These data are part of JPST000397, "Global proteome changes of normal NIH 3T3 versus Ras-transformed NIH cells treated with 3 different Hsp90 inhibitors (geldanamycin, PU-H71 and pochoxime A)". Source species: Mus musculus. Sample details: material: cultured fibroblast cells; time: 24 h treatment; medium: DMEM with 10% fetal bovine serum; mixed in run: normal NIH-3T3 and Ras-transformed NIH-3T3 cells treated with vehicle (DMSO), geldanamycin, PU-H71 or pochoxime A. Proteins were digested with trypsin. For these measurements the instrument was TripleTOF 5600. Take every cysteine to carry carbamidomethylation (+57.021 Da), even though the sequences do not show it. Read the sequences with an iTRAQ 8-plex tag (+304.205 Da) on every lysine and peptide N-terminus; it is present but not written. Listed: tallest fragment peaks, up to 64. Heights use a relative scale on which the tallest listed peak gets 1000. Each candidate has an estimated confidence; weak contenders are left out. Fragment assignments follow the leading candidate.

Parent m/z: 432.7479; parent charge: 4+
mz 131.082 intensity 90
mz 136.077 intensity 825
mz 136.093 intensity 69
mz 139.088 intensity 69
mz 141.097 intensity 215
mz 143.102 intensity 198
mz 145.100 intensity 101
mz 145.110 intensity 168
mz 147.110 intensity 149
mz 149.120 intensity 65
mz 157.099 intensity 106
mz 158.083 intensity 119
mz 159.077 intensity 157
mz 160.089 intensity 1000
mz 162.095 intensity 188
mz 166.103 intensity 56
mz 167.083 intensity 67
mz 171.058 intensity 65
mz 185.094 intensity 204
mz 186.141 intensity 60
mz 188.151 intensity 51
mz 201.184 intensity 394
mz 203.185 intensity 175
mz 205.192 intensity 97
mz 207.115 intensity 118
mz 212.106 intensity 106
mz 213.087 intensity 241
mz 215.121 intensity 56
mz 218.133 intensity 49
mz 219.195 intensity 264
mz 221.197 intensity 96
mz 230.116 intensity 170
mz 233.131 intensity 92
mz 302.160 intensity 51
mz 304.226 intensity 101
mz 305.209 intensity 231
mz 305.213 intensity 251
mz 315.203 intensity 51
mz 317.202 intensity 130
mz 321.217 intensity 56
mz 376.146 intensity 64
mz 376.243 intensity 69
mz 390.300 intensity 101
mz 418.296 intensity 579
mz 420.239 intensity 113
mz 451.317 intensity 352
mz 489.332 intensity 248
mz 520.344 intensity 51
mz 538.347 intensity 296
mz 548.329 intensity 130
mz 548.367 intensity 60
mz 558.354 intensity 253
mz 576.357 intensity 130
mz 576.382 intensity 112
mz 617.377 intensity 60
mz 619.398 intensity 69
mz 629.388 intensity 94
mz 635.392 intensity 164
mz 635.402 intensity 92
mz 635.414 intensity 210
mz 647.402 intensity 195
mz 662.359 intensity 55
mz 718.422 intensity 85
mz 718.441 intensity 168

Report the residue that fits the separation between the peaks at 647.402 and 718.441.
The gap equals 71.039 and corresponds to alanine (A), which has a residue mass of 71.037.

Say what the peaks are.
451.32 y1 +K, 538.35 y2 +S, 635.40 y3 +P, 418.30 b1 +L, 489.33 b2 +A, 647.40 b4 +SA, 718.44 b5 +A, 520.34 y2-H2O, 558.35 b3-H2O, 629.39 b4-H2O, 390.30 a1, 548.37 a3, 136.08 immonium Y, 305.21 whole tag

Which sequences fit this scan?
LASAAYPDPSK
Probability correct: 0.99

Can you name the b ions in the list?
b1, b2, b4 and b5.